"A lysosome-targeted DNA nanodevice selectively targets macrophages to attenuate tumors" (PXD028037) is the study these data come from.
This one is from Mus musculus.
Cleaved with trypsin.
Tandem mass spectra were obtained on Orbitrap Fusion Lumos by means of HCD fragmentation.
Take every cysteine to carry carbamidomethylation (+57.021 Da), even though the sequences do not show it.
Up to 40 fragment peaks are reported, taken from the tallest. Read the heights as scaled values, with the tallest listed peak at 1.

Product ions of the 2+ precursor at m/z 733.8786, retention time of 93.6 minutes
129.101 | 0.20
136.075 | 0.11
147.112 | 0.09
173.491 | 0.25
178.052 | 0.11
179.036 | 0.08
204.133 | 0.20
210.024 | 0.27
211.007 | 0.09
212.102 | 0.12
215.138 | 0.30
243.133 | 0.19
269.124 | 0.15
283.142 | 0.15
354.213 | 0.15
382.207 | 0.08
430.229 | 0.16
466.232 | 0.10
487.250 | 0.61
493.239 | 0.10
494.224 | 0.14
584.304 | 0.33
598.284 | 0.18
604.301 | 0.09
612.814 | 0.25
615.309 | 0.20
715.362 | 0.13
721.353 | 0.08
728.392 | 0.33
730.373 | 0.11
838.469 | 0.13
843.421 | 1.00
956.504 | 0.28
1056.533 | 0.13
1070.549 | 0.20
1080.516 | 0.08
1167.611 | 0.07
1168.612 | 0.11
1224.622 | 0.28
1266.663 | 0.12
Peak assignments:
- y1, 147.11
- y2, 204.13
- y4, 430.23
- y5, 487.25
- y6, 615.31
- y7, 728.39
- y8, 843.42
- y9, 956.50
- y10, 1070.55
- y11, 1167.61
- y11²⁺, 584.30
- y12, 1224.62
- y12²⁺, 612.81
- b2, 243.13
- y1-H2O, 129.10
- y6-NH3, 598.28
- y12-NH3²⁺, 604.30
- b5-H2O, 493.24
- b5-NH3, 494.22
- b7-H2O, 721.35
- a2, 215.14
- internal PN, 212.10
- internal GPN, 269.12
- internal QGP, 283.14
- internal GPNI, 382.21
- y11 isotope, 1168.61
Best hit: LEGPNIDLQGPEGK
Estimated confidence: 0.99
Close rivals: n/a
Modified residues: none
Molecular formula: C63H103N17O23
Calculated monoisotopic mass: 1465.7413 Da
Error: +0.9 ppm
Backbone bonds with an ion: 11 of 13
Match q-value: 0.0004
Protein: AHNAK nucleoprotein (Ahnak, E9Q616)
Organism: Mus musculus
Measured neutral mass: 1465.743 Da
Specificity: one end was not made by the enzyme
Order not shown by the fragments: L1-E2, P11-E12